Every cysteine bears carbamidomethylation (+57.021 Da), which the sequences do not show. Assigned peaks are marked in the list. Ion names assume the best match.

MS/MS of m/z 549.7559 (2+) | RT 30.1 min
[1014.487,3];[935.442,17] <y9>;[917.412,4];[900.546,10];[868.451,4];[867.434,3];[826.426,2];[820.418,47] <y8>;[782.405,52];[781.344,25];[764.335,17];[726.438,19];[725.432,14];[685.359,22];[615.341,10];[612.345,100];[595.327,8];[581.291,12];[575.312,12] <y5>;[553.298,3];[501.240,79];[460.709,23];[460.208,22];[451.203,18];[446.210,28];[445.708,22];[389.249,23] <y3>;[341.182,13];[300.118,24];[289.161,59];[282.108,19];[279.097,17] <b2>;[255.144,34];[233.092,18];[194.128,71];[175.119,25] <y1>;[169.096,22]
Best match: YDSGTADTIR (almost certain, 99%)
Modified residues: none
Elemental formula: C45H71N13O19
Theoretical neutral mass: 1097.4989 Da
Mass error: -1.5 ppm
Share of listed intensity explained: 16%
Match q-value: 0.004
Organism: Salmo salar
Specificity: one end was not made by the enzyme
Order not shown by the fragments: S3-T5, A6-D7, T8-I9

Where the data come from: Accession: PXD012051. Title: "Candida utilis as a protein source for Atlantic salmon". The sample was obtained from Salmo salar. Atlantic salmon were fed a fishmeal control diet or diets with soybean meal and/or Candida utilis yeast to study distal intestine responses and plasma proteome changes. Plasma from four fish per diet (fishmeal, soybean meal, soybean meal plus 200 g/kg C. utilis, fishmeal plus 200 g/kg C. utilis) was sampled after 30 days of feeding and analysed by label-free proteomics. The peptides come from proteins digested with trypsin. Measured on Q Exactive.